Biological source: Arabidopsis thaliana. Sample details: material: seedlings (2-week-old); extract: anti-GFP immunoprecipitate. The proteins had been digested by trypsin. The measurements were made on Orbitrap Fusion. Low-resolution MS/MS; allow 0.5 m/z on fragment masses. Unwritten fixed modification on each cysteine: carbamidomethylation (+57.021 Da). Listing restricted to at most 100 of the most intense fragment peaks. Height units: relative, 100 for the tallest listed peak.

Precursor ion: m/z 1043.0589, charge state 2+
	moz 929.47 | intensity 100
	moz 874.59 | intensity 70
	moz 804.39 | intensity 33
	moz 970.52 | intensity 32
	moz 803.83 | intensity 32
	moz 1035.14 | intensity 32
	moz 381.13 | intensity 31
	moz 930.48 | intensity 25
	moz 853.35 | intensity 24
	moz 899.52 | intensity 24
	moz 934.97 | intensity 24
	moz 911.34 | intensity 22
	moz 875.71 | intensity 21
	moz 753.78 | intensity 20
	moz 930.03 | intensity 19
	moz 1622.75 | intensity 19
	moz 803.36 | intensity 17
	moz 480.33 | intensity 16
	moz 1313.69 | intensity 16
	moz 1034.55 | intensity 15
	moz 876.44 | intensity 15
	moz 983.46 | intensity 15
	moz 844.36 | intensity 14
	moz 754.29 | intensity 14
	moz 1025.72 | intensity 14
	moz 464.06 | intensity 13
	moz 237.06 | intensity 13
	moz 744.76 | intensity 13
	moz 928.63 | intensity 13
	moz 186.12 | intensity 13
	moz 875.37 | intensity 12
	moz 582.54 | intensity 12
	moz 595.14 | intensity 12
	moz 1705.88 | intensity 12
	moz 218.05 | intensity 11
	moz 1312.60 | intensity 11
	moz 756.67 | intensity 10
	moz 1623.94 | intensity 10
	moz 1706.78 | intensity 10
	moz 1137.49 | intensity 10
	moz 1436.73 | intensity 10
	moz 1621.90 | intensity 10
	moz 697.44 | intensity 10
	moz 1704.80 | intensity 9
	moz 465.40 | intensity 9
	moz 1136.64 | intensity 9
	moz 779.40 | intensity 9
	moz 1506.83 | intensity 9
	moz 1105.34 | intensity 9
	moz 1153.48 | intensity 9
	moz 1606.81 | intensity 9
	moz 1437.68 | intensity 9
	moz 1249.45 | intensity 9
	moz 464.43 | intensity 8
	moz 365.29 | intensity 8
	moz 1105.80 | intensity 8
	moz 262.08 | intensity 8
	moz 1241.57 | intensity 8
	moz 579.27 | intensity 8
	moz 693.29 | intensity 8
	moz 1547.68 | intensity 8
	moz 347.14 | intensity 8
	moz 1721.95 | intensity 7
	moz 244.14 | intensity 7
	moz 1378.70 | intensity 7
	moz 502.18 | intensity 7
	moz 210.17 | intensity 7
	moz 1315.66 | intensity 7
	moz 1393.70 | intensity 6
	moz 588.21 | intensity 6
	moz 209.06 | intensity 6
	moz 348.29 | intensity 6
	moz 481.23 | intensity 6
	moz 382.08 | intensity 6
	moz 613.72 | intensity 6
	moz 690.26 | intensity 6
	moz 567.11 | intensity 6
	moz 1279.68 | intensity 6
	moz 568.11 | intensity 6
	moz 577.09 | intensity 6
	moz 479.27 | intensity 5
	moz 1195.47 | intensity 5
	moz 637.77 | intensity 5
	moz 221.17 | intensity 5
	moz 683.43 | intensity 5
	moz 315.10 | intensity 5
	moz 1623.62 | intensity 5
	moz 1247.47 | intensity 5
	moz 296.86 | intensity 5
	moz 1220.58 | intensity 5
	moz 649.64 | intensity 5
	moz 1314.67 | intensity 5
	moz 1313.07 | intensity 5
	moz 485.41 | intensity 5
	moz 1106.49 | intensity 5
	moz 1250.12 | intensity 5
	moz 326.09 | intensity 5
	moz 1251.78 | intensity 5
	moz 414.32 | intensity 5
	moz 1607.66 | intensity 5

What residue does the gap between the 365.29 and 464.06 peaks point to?
Delta = 98.77; match: valine (V) (residue mass 99.07).

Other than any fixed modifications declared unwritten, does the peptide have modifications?
No modifications to list.

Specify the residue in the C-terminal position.
Lysine, symbol K.

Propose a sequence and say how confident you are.
KVHVGQGQDGVSSINVVYAK
Confidence: confident

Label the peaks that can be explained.
210.17,b2-18
218.05,y2
347.14,b3-18
365.29,b3
381.13,y3
382.08,y3 iso1
464.06,b4
480.33,y4
481.23,y4 iso1
579.27,y5
693.29,y6
803.83,b16^2
876.44,y8-17
929.47,y18^2
1105.34,b11
1136.64,y11
1279.68,b13
1436.73,y14
1437.68,y14 iso1
1506.83,b15
1547.68,y15-17
1621.90,y16
1704.80,b17
1705.88,b17 iso1

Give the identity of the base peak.
m/z 929.47 represents y18^2, namely the last 18 residues (HVGQGQDGVSSINVVYAK), charge 2+.

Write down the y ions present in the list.
y2, y3, y4, y5, y6, y11, y14, y16 and y18.

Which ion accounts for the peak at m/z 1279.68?
m/z 1279.68: b13, the first 13 residues (KVHVGQGQDGVSS), charge 1+.

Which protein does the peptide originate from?
Jacalin-related lectin 33 (JAL33, O04311), residues 26 to 45.